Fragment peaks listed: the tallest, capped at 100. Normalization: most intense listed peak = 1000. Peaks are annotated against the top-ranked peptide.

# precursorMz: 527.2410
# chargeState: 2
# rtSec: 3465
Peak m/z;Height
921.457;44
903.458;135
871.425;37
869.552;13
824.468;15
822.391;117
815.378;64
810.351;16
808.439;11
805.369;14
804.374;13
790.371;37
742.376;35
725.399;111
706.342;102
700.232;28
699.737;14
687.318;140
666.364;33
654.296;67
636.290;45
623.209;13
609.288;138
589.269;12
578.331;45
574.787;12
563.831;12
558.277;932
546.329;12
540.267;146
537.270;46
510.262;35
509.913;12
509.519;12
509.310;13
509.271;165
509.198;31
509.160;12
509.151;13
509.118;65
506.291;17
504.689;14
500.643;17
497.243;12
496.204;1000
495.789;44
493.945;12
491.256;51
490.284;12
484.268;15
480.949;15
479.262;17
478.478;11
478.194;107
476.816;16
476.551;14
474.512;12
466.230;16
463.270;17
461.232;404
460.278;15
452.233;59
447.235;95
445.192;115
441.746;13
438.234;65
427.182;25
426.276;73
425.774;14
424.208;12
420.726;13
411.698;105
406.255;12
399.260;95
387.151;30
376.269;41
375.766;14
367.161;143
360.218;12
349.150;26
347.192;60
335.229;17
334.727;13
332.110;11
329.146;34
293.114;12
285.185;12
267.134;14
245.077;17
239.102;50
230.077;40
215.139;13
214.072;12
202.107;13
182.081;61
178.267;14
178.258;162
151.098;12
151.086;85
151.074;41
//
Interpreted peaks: 182.08 y1, 239.10 y2, 367.16 y3, 496.20 y4, 609.29 y5, 332.11 b3, 445.19 b4, 558.28 b5, 687.32 b6, 815.38 b7, 349.15 y3-H2O, 478.19 y4-H2O, 427.18 b4-H2O, 540.27 b5-H2O, 245.08 int(ED)
First choice: SEDLLEQGY
Estimated probability: 99%
Calculated monoisotopic mass: 1052.4662 Da
Protein match: Stabilin-1 (STAB1, Q9NY15)
Position in protein: 1655-1663
Measured neutral mass: 1052.467 Da

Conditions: The sample under study is from Homo sapiens. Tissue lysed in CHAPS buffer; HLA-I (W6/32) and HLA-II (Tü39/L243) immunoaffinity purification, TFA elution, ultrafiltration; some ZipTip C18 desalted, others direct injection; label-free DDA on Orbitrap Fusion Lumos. The sample: material: brain tumor tissue; clinical group: medulloblastoma; extract: HLA class I immunoprecipitation (W6/32). The peptides under study were measured in the absence of a protease digestion step. The mass spectrometer used was Orbitrap Fusion Lumos, with CID as the fragmentation method.